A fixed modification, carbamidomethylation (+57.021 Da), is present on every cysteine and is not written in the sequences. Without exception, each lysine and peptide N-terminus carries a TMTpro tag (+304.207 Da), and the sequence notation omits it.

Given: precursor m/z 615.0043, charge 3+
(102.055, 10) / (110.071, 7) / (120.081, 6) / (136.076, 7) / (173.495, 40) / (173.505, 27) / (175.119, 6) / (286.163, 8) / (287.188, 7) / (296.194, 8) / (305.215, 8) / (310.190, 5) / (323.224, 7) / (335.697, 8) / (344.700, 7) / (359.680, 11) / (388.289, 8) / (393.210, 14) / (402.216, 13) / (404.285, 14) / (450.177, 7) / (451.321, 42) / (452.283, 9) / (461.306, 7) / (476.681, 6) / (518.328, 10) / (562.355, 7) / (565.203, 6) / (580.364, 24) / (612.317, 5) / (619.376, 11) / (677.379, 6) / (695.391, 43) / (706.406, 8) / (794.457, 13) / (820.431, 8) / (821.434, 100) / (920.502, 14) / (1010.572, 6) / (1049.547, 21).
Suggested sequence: VGGTSDVEVN[Deamidated]EK
Confidence in the match: very strong
PTMs: deamidation on N10
Formula: C66[13C]14H133N15[15N]4O29
Calculated monoisotopic mass: 1841.9868 Da
Precursor error: +2.3 ppm
Share of listed intensity explained: 59%
Cleavages seen: 11 of 11
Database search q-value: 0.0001
From protein: 60 kDa heat shock protein, mitochondrial (Hspd1, P63038)
Position in protein: 406-417
Annotation:
(102.055, 10) "imm E" / (110.071, 7) "?" / (120.081, 6) "?" / (136.076, 7) "?" / (173.495, 40) "?" / (173.505, 27) "?" / (175.119, 6) "?" / (286.163, 8) "?" / (287.188, 7) "?" / (296.194, 8) "?" / (305.215, 8) "cleaved tag" / (310.190, 5) "?" / (323.224, 7) "?" / (335.697, 8) "?" / (344.700, 7) "?" / (359.680, 11) "?" / (388.289, 8) "?" / (393.210, 14) "?" / (402.216, 13) "?" / (404.285, 14) "b1" / (450.177, 7) "?" / (451.321, 42) "y1" / (452.283, 9) "?" / (461.306, 7) "b2" / (476.681, 6) "?" / (518.328, 10) "b3" / (562.355, 7) "y2-H2O" / (565.203, 6) "?" / (580.364, 24) "y2" / (612.317, 5) "?" / (619.376, 11) "b4" / (677.379, 6) "y3-H2O" / (695.391, 43) "y3" / (706.406, 8) "b5" / (794.457, 13) "y4" / (820.431, 8) "?" / (821.434, 100) "b6" / (920.502, 14) "b7" / (1010.572, 6) "?" / (1049.547, 21) "b8".

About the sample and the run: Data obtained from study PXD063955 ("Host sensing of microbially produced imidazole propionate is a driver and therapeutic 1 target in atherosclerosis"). Source organism: Mus musculus. Proteins were proteolysed with trypsin. These are HCD spectra acquired on Orbitrap Fusion.